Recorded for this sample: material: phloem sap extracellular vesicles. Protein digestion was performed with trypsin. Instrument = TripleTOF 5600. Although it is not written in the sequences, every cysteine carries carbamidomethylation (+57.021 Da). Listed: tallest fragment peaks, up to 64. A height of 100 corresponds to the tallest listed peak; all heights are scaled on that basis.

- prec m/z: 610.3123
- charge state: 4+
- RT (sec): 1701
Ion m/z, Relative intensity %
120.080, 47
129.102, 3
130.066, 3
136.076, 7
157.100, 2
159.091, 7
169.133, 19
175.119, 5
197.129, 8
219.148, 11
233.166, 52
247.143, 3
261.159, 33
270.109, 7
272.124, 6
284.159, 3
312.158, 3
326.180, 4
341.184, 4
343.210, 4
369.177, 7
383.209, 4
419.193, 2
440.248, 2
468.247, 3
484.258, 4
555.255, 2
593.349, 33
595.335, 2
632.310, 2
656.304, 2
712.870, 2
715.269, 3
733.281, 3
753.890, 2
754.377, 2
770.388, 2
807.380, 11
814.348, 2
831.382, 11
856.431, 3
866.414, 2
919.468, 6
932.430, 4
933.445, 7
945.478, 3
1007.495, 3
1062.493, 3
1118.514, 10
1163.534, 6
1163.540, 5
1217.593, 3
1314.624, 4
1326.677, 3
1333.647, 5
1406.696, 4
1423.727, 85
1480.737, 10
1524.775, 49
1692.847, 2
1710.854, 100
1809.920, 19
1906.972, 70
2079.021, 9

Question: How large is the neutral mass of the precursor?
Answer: 2437.220 Da, i.e. (m/z − 1.00728) × 4.

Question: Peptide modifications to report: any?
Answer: No modifications to list.

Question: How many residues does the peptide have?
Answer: A total of 21 residues.

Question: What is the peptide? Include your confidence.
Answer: LFVGDPVWTPHNRPNDHLPAR
P(correct): 90%

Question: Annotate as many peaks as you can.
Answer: 120.080 [F immonium], 159.091 [W immonium], 169.133 [internal PV-CO], 175.119 [y1], 197.129 [internal PV], 219.148 [internal FV-CO], 233.166 [a2], 247.143 [internal FV], 261.159 [b2], 270.109 [internal GDP], 272.124 [internal VGD], 326.180 [y3-NH3], 343.210 [y3], 369.177 [internal VGDP], 383.209 [internal PVW], 419.193 [internal FVGD], 484.258 [internal PVWT], 593.349 [y5], 753.890 [y13-H2O(2+)], 754.377 [y13-NH3(2+)], 919.468 [y8], 945.478 [y16-NH3(2+)], 1326.677 [y11], 1406.696 [y12-NH3], 1423.727 [y12], 1524.775 [y13], 1692.847 [y14-H2O], 1710.854 [y14], 1809.920 [y15], 1906.972 [y16], 2079.021 [y18]